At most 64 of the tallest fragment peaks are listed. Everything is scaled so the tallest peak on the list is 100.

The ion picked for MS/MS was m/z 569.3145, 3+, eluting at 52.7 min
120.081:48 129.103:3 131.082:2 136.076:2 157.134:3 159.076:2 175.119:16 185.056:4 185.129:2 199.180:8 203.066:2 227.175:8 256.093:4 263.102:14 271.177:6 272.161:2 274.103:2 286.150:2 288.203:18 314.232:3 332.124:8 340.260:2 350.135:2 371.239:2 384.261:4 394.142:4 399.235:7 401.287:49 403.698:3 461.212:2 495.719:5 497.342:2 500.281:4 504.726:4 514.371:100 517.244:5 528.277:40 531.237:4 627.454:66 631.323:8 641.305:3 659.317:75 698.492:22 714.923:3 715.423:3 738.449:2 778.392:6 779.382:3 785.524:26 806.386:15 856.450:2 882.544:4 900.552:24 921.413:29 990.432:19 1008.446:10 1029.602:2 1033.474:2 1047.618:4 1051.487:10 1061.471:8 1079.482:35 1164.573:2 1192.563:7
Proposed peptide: REIEMFDSAILLIR - very strong, 99%
Modifications: none
Calculated mass: 1704.9233 Da
Intensity explained: 97%
Backbone bonds with an ion: 12 of 13
Measured neutral mass: 1704.922 Da
Order taken from the database: R1-E2
Assignments:
immonium F: 120.08
int. SA-CO: 131.08
int. AI-CO: 157.13
int. SA: 159.08
y1: 175.12
int. DS-H2O: 185.06
int. AI: 185.13
int. IL-CO: 199.18
int. DS: 203.07
int. IL: 227.18
int. DSA-H2O: 256.09
int. FD: 263.10
y2-NH3: 271.18
int. SAI: 272.16
int. DSA: 274.10
b2: 286.15
y2: 288.20
y5++: 314.23
int. FDS-H2O: 332.12
int. ILL: 340.26
int. FDS: 350.14
a3: 371.24
y3-NH3: 384.26
int. MFD: 394.14
b3: 399.24
y3: 401.29
b6++: 403.70
b7++: 461.21
b8-H2O++: 495.72
y4-NH3: 497.34
a4: 500.28
b8++: 504.73
y4: 514.37
b4: 528.28
b9-H2O++: 531.24
y5: 627.45
a5: 631.32
b5-H2O: 641.31
b5: 659.32
y6: 698.49
a6: 778.39
y7: 785.52
b6: 806.39
y8-H2O: 882.54
y8: 900.55
b7: 921.41
b8-H2O: 990.43
b8: 1008.45
y9-H2O: 1029.60
y9: 1047.62
a9: 1051.49
b9-H2O: 1061.47
b9: 1079.48
a10: 1164.57
b10: 1192.56

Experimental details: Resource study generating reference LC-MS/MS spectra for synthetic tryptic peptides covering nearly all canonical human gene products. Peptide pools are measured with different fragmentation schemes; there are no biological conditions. Recorded for this sample: run type: standard. Tandem mass spectra were obtained by HCD. Source: synthetic peptides.